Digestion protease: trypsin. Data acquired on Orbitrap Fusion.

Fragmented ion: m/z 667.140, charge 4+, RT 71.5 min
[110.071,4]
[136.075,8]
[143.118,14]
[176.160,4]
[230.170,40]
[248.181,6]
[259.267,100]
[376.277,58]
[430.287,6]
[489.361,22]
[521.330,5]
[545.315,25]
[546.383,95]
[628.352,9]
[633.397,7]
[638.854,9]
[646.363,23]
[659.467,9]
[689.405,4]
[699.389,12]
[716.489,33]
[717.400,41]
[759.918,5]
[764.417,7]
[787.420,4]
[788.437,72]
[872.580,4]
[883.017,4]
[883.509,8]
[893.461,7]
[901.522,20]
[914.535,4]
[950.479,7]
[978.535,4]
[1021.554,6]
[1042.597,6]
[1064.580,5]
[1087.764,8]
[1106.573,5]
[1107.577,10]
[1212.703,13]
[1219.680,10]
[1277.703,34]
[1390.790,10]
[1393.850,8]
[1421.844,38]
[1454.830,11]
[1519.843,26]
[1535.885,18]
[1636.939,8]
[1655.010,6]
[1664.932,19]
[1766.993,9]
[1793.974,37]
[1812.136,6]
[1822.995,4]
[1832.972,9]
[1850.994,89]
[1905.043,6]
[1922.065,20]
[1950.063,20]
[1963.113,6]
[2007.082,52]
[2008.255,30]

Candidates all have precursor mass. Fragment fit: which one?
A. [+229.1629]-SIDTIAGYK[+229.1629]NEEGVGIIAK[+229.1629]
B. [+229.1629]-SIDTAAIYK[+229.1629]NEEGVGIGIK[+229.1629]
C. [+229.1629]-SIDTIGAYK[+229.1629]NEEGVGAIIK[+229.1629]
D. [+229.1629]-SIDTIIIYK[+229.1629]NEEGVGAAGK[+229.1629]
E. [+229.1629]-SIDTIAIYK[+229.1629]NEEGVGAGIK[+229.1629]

It's B: [+229.1629]-SIDTAAIYK[+229.1629]NEEGVGIGIK[+229.1629].

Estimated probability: 99%
Peak identities: 376.277: y1+, 489.361: y2+, 546.383: y3+, 659.467: y4+, 716.489: y5+, 872.580: y7+, 883.017: y12++, 430.287: b2+, 545.315: b3+, 646.363: b4+, 717.400: b5+, 788.437: b6+, 901.522: b7+, 1064.580: b8+, 1421.844: b9+, 1535.885: b10+, 1664.932: b11+, 1793.974: b12+, 1850.994: b13+, 1950.063: b14+, 2007.082: b15+, 628.352: b4-H2O+, 699.389: b5-H2O+, 883.509: b7-H2O+, 1832.972: b13-H2O+, 689.405: a5+, 1393.850: a9+, 1636.939: a11+, 1822.995: a13+, 1922.065: a14+, 521.330: internal-YK[+229.1629], 764.417: internal-YK[+229.1629]NE, 136.075: imm. Y, 230.170: tag ion